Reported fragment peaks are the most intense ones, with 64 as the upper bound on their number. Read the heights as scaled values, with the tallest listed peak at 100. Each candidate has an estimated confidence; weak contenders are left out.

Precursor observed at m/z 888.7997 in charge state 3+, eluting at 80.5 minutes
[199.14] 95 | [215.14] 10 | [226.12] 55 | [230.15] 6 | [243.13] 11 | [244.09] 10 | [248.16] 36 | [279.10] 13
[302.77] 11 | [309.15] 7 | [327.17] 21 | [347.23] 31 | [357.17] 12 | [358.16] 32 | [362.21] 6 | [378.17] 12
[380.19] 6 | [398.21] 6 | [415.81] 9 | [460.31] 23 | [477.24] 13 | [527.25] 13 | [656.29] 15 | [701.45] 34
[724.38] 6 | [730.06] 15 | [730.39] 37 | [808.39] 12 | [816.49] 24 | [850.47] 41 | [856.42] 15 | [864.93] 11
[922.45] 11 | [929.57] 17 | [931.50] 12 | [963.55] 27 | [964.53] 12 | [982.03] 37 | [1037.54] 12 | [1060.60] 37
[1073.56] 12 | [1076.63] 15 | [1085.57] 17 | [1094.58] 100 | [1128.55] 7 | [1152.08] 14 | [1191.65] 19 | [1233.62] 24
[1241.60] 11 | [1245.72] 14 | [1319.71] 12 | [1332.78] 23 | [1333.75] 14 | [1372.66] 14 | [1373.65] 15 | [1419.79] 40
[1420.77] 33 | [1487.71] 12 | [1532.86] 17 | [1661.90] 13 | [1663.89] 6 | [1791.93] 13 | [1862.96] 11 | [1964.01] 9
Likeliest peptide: VVYDPQTAEELSSK[Carbamidomethyl]MIDQLLVTK - good, 90%
Formula: C117H194N28O40S
Theoretical neutral mass: 2663.3728 Da
Mass error: +1.7 ppm
Matched intensity: 64%
Bonds covered: 16 of 22
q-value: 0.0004
Order not shown by the fragments: P5-Q6, A8-E9, Q18-L19, T22-K23
Annotated peaks:
199.14 b2+
215.14 EL-CO internal
226.12 PQ internal
230.15 y2-H2O+
243.13 EL internal
244.09 DQ internal
248.16 y2+
279.10 YD internal
309.15 PQT-H2O internal
327.17 PQT internal
347.23 y3+
357.17 IDQ internal
362.21 b3+
378.17 VYD internal
398.21 PQTA internal
460.31 y4+
477.24 b4+
527.25 PQTAE internal
656.29 PQTAEE internal
701.45 y6+
816.49 y7+
856.42 b8-H2O+
929.57 y8+
931.50 y16++
982.03 y17++
1037.54 y18-NH3++
1060.60 y9+
1085.57 y19-H2O++
1094.58 y19++
1152.08 y20++
1233.62 y21++
1245.72 y10+
1419.79 y12+
1532.86 y13+
1661.90 y14+

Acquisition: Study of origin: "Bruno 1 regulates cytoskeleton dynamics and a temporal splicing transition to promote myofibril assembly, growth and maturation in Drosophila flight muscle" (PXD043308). The biological source of the sample is Drosophila melanogaster. The sample: material: flight muscle. Cleavage enzyme: trypsin. Instrument: Q Exactive HF; fragmentation: HCD.